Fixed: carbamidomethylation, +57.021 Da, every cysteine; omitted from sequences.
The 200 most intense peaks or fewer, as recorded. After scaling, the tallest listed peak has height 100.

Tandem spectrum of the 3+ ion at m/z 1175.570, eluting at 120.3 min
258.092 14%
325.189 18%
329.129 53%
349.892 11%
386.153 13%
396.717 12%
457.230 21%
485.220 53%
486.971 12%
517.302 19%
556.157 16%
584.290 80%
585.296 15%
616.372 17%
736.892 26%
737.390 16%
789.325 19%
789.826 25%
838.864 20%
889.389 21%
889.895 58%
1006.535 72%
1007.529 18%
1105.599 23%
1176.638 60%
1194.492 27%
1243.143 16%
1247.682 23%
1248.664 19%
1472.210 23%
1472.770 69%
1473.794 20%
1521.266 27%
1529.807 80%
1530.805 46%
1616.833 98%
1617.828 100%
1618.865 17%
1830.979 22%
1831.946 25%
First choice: CPAGVVPACHNSEDTVTISGPQAAVNEFVEQLK - fairly high
Modified residues: only the fixed ones
Molecular formula: C150H238N42O52S2
Calculated mass: 3523.6712 Da
Matched intensity: 76%
Cleavages seen: 14 of 32
Observed mass: 3523.688 Da
Order taken from the database: C1-P2, P7-V16, T17-I18, P21-Q22, N26-F28, E30-K33
Identified fragments: [(1617.828, "y15 isotope"), (1616.833, "y15"), (1529.807, "y14"), (584.290, "b6"), (1006.535, "y8"), (1472.770, "y13"), (889.895, "b17-NH3(2+)"), (329.129, "b3"), (485.220, "b5"), (1530.805, "y14 isotope"), (736.892, "y13(2+)"), (789.826, "b15-NH3(2+)"), (1247.682, "y11"), (1105.599, "y9"), (1830.979, "y17"), (889.389, "b17-H2O(2+)"), (838.864, "b16-H2O(2+)"), (789.325, "b15-H2O(2+)"), (517.302, "y4"), (325.189, "int. PAGV"), (616.372, "y5"), (737.390, "y13(2+) isotope"), (585.296, "b6 isotope"), (258.092, "b2"), (386.153, "b4")]

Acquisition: This one is from Mus musculus. Conditions of this sample: strain: EL4; tumor type: T cell lymphoma; extract: membrane-enriched fraction. Protease: trypsin. MS2 spectra: HCD, acquired on Q Exactive.